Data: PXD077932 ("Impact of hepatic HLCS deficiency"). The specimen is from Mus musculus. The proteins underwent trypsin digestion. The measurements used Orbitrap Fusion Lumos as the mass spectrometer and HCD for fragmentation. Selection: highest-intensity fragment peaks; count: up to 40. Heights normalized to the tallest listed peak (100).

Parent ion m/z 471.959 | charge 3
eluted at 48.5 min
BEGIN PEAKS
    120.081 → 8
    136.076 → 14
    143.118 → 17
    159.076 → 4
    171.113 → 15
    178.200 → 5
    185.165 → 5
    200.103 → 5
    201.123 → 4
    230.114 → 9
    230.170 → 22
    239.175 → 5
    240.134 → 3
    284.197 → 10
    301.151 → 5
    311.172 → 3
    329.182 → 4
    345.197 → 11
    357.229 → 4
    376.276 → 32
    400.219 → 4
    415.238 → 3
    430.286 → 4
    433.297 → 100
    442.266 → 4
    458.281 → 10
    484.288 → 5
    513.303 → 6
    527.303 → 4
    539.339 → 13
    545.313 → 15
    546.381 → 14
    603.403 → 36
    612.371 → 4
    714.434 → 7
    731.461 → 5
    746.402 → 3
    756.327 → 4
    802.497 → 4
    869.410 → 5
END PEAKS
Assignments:
a2+ 143.118
int(TG) 159.076
b2+ 171.113
int(AQ) 200.103
int(VT) 201.123
int(TGA) 230.114
intact tag 230.170
b3+ 284.197
int(TGAA) 301.151
int(VTGA) 329.182
y1+ 376.276
y2+ 433.297
y3+ 546.381
y4+ 603.403
b7+ 612.371
y5-NH3+ 714.434
y5+ 731.461
y6+ 802.497
Leading candidate: VALVTGAAQGIGK[TMT6plex]
Est. probability: 99%
Other possibilities: none close
Modifications: a TMT 6/10/11-plex tag on K13; Explained intensity: 68%; Cleavages seen: 8 of 12; Protein match: 15-hydroxyprostaglandin dehydrogenase [NAD(+)] (Hpgd, Q8VCC1); Residues: 7-19